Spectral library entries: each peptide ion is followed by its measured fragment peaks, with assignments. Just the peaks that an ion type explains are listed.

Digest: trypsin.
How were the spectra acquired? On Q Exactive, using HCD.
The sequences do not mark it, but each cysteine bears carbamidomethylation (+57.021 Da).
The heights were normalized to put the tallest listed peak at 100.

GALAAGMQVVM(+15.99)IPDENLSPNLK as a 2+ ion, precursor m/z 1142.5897
{242.150, 13} = b3
{313.188, 12} = b4
{317.129, 4} = internal GMQ
{325.185, 4} = internal PNL
{384.221, 4} = b5
{441.246, 4} = b6
{471.293, 38} = y4
{544.295, 4} = a7
{554.276, 4} = b7-H2O
{558.329, 17} = y5
{572.284, 12} = b7
{700.346, 10} = b8
{785.452, 4} = y7
{799.412, 15} = b9
{898.482, 3} = b10
{914.495, 5} = y8
{1045.524, 10} = b11
{1094.605, 3} = b12-CH4SO
{1109.533, 5} = y10-NH3
{1126.575, 100} = y10
{1239.669, 22} = y11
{1386.705, 24} = y12
{1421.764, 15} = y13-CH4SO
{1485.762, 32} = y13
{1584.812, 13} = y14
{1695.847, 4} = y15-NH3
{1712.870, 9} = y15
{1900.946, 5} = y17
{1901.944, 8} = y17 iso1
Reliability: 99%

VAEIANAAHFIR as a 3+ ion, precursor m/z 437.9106
{102.055, 10} = imm E
{110.072, 8} = imm H
{120.081, 7} = imm F
{143.118, 100} = a2
{171.113, 51} = b2
{175.119, 18} = y1
{286.669, 5} = y4^2
{288.203, 5} = y2
{299.172, 25} = internal IAN
{314.171, 6} = internal AEI
{414.727, 6} = y7^2
{435.273, 9} = y3
{450.246, 13} = y8^2
{506.789, 5} = y9^2
{572.331, 16} = y4
{643.369, 16} = y5
{714.401, 14} = y6
{828.448, 19} = y7
{899.487, 28} = y8
Reliability: 99%